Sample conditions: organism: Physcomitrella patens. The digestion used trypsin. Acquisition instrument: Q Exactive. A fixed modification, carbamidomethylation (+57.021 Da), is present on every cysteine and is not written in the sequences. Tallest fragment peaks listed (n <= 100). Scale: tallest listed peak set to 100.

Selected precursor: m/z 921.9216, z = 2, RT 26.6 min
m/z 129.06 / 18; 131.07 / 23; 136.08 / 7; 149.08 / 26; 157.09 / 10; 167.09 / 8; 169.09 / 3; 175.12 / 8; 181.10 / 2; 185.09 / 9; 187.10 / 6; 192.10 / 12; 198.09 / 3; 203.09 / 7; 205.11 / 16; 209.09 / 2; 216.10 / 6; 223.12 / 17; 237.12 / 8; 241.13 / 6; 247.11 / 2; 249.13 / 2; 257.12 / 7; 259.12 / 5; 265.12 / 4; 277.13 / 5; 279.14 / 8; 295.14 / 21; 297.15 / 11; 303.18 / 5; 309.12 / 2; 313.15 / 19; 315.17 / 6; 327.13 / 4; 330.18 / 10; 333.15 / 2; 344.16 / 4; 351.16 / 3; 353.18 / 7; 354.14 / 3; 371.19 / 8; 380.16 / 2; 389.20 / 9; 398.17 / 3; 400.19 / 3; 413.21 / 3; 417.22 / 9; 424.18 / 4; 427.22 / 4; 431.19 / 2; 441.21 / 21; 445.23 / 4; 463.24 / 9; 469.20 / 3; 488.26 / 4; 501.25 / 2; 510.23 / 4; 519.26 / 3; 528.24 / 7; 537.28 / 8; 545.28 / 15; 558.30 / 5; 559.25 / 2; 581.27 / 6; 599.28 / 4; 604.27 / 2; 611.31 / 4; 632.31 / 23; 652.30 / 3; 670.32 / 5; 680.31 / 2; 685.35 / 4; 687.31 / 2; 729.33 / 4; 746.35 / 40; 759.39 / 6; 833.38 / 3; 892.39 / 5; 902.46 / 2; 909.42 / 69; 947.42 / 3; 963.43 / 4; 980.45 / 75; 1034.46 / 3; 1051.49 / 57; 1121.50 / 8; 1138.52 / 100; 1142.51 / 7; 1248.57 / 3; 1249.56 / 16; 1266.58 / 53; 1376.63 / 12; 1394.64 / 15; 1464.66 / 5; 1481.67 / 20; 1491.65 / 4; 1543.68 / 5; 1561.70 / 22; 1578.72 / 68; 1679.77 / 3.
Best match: YTPSQQSAAYNSGANQR, 99%
Modifications: none | Formula: C76H115N25O29 | Monoisotopic mass: 1841.8293 Da | Mass error: -0.3 ppm | Cleavages seen: 16 of 16 | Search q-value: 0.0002 | Observed mass: 1841.829 Da | Residues the ladder does not order: none
Fragment assignments:
* 175.12 = y1
* 303.18 = y2
* 417.22 = y3
* 488.26 = y4
* 545.28 = y5
* 632.31 = y6
* 746.35 = y7
* 909.42 = y8
* 980.45 = y9
* 1051.49 = y10
* 1138.52 = y11
* 1266.58 = y12
* 1394.64 = y13
* 1481.67 = y14
* 1578.72 = y15
* 1679.77 = y16
* 265.12 = b2
* 400.19 = y3-17
* 729.33 = y7-17
* 892.39 = y8-17
* 963.43 = y9-17
* 1034.46 = y10-17
* 1121.50 = y11-17
* 1248.57 = y12-18
* 1249.56 = y12-17
* 1376.63 = y13-18
* 1464.66 = y14-17
* 1561.70 = y15-17
* 247.11 = b2-18
* 431.19 = b4-18
* 559.25 = b5-18
* 687.31 = b6-18
* 237.12 = a2
* 185.09 = internal-PS
* 198.09 = internal-SQ-18
* 216.10 = internal-SQ
* 257.12 = internal-QQ
* 295.14 = internal-PSQ-18
* 313.15 = internal-PSQ
* 344.16 = internal-SQQ
* 441.21 = internal-PSQQ
* 528.24 = internal-PSQQS
* 599.28 = internal-PSQQSA
* 136.08 = immonium Y